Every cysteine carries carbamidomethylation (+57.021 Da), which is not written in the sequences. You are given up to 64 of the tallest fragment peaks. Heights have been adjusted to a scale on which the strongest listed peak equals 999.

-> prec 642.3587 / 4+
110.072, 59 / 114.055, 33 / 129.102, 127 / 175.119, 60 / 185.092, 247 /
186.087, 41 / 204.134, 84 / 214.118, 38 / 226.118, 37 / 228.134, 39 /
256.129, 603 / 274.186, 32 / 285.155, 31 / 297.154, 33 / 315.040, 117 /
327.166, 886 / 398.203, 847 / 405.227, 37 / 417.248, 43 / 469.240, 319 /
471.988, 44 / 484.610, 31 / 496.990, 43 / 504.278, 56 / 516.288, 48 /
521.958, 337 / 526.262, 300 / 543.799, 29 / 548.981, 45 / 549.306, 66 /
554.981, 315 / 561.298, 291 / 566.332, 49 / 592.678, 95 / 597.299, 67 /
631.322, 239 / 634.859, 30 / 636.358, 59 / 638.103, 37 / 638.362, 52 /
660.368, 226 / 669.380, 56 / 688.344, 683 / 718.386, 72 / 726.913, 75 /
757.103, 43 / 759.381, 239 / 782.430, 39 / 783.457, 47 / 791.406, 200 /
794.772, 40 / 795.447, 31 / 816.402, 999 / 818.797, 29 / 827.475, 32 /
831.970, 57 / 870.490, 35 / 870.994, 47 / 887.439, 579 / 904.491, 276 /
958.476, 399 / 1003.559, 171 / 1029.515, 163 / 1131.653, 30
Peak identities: 110.072 [immonium H]; 114.055 [b1]; 129.102 [y1-H2O]; 185.092 [b2]; 204.134 [y2]; 214.118 [b4++]; 417.248 [y5]; 504.278 [y6]; 521.958 [b15+++]; 554.981 [b16+++]; 561.298 [y7]; 566.332 [y12++]; 592.678 [b17+++]; 634.859 [y13++]; 636.358 [b18+++]; 638.103 [parent-NH3++++]; 660.368 [y8]; 669.380 [b19+++]; 718.386 [b14++]; 726.913 [y15++]; 782.430 [b15++]; 783.457 [y16++]; 791.406 [y9]; 794.772 [y24+++]; 831.970 [b16++]; 870.490 [y18++]; 870.994 [y18++ isotope]; 904.491 [y10]; 1003.559 [y11]; 1131.653 [y12]
Sequences that fit:
1. [Acetyl]-AANKSKGQSSLALHKVIMVGSGGVGK | 99%
Modified residues: acetylation on the N-terminus | Explained intensity: 31% | Source protein: Ras-related protein Ral-B (RALB, P11234) | Position in protein: 2-27 | Species: Homo sapiens

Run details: The sample derives from Homo sapiens. Peptides were generated by digestion with trypsin. The method of fragmentation was HCD.